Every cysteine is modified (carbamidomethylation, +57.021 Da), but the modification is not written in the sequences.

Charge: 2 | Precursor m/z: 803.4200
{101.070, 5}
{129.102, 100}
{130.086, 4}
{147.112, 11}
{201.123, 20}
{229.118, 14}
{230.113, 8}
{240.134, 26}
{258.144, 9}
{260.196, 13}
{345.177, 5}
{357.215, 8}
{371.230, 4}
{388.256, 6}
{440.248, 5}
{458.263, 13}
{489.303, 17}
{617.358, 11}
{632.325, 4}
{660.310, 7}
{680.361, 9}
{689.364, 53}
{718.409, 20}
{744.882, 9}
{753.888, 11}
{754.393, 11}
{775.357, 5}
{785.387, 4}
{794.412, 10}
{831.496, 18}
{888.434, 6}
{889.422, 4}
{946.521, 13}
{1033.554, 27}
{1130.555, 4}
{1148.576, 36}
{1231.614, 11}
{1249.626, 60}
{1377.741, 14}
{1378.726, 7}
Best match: VEKTDSDLTQTQLK
How sure: firm
Calculated monoisotopic mass: 1604.8257 Da; Mass error: -0.2 ppm; Intensity explained: 98%; Bonds covered: 13 of 13; Residues whose order the peaks leave open: none
Interpreted peaks: y1-H2O at 129.102; y11 at 1249.626; y12^2+ at 689.364; y10 at 1148.576; y9 at 1033.554; int(EK-H2O) at 240.134; y6 at 718.409; a2 at 201.123; y7 at 831.496; y4 at 489.303; b2 at 229.118; y12 at 1377.741; b4 at 458.263; y2 at 260.196; y8 at 946.521; y11-H2O at 1231.614; y13^2+ iso1 at 754.393; y1 at 147.112; y13^2+ at 753.888; y5 at 617.358; precursor-H2O^2+ at 794.412; y13-H2O^2+ at 744.882; y12-H2O^2+ at 680.361; int(EK) at 258.144; int(TQ) at 230.113; b3 at 357.215; b6 at 660.310; b8 at 888.434; y3 at 388.256; int(KTD) at 345.177; b4-H2O at 440.248; Imm-Q at 101.070; b7 at 775.357; y1-NH3 at 130.086; y3-NH3 at 371.230; a6 at 632.325; y10-H2O at 1130.555

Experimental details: Method used for fragmentation: HCD. No biological sample was used; the peptides were synthesised.